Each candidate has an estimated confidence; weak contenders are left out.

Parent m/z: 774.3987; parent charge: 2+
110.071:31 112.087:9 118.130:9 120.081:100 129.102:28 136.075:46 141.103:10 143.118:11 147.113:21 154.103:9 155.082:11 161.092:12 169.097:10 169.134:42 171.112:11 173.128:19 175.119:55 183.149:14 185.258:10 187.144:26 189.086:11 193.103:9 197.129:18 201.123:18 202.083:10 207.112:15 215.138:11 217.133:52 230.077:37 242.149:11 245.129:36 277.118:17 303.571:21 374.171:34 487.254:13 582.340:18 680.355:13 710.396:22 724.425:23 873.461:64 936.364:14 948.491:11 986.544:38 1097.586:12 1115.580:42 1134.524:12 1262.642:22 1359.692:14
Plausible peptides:
1. TSPFELYQFFLR | 99%
Monoisotopic mass: 1546.7820 Da
Precursor error: +0.5 ppm
Intensity explained: 57%
Bond coverage: 8 of 11
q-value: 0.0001
Protein: Tyrosine--tRNA ligase (YARS2, F6RX18)
Species: Bos taurus
Measured neutral mass: 1546.783 Da
Order taken from the database: T1-S2, F9-L11
Peak identities: 112.087 [R-17 immonium]; 120.081 [F immonium]; 136.075 [Y immonium]; 161.092 [a2]; 175.119 [y1]; 189.086 [b2]; 217.133 [internal PF-28]; 245.129 [internal PF]; 277.118 [internal FE]; 374.171 [internal PFE]; 487.254 [internal PFEL]; 582.340 [y4]; 680.355 [y10(2+)]; 710.396 [y5]; 873.461 [y6]; 986.544 [y7]; 1097.586 [y8-18]; 1115.580 [y8]; 1262.642 [y9]; 1359.692 [y10]

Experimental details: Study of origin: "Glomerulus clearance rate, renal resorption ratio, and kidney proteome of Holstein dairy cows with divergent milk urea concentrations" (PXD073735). The sample under study is from Bos taurus. Experimental condition: strain: German Holstein; material: kidney cortex and medulla; medium: total mixed ration, 15% crude protein. Protein digestion was performed with trypsin. Instrument = Q Exactive HF.